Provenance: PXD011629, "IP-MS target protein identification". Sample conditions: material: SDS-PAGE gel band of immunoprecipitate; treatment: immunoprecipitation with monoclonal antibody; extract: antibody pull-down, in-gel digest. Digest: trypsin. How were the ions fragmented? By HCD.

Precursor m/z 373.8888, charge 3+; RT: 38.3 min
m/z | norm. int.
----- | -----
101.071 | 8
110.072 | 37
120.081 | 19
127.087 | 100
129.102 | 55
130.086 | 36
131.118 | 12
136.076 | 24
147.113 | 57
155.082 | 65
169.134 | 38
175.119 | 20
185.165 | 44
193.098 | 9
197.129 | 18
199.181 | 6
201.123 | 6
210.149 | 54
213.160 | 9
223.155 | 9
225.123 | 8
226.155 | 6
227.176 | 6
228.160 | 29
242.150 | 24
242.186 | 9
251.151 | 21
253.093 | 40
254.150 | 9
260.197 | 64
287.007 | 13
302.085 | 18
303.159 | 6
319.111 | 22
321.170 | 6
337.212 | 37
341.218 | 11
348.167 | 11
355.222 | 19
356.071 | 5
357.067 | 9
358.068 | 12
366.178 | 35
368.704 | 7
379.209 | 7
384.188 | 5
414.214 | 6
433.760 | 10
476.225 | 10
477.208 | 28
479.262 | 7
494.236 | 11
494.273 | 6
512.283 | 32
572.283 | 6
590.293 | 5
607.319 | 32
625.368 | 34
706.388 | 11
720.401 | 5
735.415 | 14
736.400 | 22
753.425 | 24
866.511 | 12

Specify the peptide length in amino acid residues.
Residues: 10.

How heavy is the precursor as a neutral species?
1118.645 Da. Working: subtract the proton mass 1.00728 from the m/z, then multiply by 3.

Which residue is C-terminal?
Lysine (K).

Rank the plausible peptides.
{"GPVLQLHDLK": "confident, 99%"}

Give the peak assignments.
147.113 y1 +K, 260.197 y2 +L, 512.283 y4 +HD, 625.368 y5 +L, 753.425 y6 +Q, 866.511 y7 +L, 433.760 y7++, 155.082 b2 +GP, 254.150 b3 +V, 129.102 y1-H2O, 130.086 y1-NH3, 242.186 y2-H2O, 494.273 y4-H2O, 735.415 y6-H2O, 736.400 y6-NH3, 368.704 y6-NH3++, 127.087 a2, 226.155 a3, 341.218 int. VLQ, 366.178 int. LHD, 379.209 int. QLH, 479.262 int. LHDL, 494.236 int. QLHD, 101.071 Imm-Q, 110.072 Imm-H